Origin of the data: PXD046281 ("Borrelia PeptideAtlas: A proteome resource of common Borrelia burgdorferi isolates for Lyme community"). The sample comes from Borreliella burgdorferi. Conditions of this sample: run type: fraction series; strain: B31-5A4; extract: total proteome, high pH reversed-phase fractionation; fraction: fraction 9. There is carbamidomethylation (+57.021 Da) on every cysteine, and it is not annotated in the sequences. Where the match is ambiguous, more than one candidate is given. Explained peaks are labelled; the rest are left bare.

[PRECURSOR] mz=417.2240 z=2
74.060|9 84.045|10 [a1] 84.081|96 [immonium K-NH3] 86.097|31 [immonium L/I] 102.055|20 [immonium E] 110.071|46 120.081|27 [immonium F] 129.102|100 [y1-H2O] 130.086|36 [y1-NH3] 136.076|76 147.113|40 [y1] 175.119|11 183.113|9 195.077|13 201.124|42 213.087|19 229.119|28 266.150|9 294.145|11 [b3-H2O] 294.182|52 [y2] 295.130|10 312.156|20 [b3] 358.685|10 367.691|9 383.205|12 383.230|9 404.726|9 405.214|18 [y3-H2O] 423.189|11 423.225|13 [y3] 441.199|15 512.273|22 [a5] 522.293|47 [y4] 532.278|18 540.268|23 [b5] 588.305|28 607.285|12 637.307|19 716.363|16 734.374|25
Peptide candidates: {"(-18.01)-EISVEFK": "near certain"}
Modifications: cyclisation to pyroglutamate on the N-terminus
Calculated mass: 832.4331 Da
Explained intensity: 55%
Residues the ladder does not order: E1-S3